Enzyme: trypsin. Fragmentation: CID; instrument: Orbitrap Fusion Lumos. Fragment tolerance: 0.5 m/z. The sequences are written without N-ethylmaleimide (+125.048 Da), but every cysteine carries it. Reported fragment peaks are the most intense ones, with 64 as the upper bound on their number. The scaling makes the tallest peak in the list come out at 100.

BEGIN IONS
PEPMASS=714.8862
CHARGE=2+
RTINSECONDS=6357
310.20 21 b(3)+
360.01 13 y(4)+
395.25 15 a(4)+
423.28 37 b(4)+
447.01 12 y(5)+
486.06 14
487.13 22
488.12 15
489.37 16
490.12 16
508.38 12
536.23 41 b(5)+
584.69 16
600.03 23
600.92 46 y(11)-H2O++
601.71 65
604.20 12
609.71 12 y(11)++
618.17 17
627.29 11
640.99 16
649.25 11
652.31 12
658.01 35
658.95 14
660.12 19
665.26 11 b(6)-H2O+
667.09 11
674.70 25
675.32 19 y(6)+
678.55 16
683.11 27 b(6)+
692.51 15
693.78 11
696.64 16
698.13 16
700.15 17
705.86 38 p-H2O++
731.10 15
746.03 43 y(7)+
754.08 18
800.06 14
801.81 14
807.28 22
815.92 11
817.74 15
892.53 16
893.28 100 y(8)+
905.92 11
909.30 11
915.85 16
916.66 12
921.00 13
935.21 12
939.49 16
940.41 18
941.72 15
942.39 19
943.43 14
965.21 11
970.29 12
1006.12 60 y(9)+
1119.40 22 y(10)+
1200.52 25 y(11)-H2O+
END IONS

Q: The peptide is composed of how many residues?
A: It contains 13 residues.

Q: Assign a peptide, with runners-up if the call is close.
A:
1) LPVILFACSGGAR (confidence 99%)

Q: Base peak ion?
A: Identity of m/z 893.28: y(8)+ - the last 8 residues (FACSGGAR), charge 1+.

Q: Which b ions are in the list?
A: b3, b4, b5 and b6.

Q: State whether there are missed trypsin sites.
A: Missed sites: 0.